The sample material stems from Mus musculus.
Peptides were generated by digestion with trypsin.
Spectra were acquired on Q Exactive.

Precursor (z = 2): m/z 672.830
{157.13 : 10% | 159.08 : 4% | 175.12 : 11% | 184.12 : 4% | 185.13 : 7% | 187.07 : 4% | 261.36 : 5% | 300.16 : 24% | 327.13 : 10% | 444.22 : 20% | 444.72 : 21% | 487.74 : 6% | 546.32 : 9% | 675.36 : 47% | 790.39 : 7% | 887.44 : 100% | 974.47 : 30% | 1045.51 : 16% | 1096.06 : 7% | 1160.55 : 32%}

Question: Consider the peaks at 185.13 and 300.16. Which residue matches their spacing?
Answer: They sit 115.03 apart, and that matches aspartate (D) (residue mass 115.03).

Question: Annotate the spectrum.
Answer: y7 at 887.44, y5 at 675.36, y10 at 1160.55, y8 at 974.47, b3 at 300.16, y7^2+ isotope at 444.72, y7^2+ at 444.22, y9 at 1045.51, y1 at 175.12, a2 at 157.13, y4 at 546.32, y6 at 790.39, b2 at 185.13, y8^2+ at 487.74, AD internal at 187.07, AS internal at 159.08

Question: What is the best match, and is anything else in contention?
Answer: IADASPDEGWKR [99%]

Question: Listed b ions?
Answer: b2 and b3.

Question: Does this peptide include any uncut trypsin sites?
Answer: 1: after K11.

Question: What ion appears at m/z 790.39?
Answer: m/z 790.39 is assigned as y6, that is, the last 6 residues (DEGWKR), charge 1+.